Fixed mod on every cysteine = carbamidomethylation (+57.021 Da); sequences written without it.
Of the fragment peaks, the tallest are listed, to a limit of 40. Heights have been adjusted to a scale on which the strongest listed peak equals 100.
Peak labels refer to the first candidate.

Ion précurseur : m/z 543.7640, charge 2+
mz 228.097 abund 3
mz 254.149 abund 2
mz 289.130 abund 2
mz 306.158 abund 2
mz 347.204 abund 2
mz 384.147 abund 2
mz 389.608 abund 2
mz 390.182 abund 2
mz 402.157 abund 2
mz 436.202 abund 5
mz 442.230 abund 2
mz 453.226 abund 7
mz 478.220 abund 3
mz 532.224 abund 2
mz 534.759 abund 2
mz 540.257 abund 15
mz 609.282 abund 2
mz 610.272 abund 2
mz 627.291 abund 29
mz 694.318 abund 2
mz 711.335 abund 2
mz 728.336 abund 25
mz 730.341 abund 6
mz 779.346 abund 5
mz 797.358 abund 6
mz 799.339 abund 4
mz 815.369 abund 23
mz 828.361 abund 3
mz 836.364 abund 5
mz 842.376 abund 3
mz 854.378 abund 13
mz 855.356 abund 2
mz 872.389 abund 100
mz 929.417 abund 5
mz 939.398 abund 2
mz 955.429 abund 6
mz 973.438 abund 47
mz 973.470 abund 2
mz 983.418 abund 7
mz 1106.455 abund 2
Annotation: 306.158 [y2]; 453.226 [y3]; 540.257 [y4]; 627.291 [y5]; 728.336 [y6]; 815.369 [y7]; 872.389 [y8]; 973.438 [y9]; 289.130 [y2-NH3]; 436.202 [y3-NH3]; 609.282 [y5-H2O]; 797.358 [y7-H2O]; 854.378 [y8-H2O]; 855.356 [y8-NH3]; 955.429 [y9-H2O]; 478.220 [y9-H2O^2]; 254.149 [b3-H2O]; 442.230 [b5-H2O]; 534.759 [precursor-H2O^2]
Matches:
1. LTGSTSSFMR [0.99]
Matched intensity: 83%; Observed mass: 1085.513 Da

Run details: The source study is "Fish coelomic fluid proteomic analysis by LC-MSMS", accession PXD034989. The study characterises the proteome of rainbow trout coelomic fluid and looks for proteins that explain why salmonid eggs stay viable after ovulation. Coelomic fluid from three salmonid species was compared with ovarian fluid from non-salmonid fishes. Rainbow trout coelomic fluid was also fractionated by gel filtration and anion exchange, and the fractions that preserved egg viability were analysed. enzyme=trypsin. Instrument = timsTOF Pro.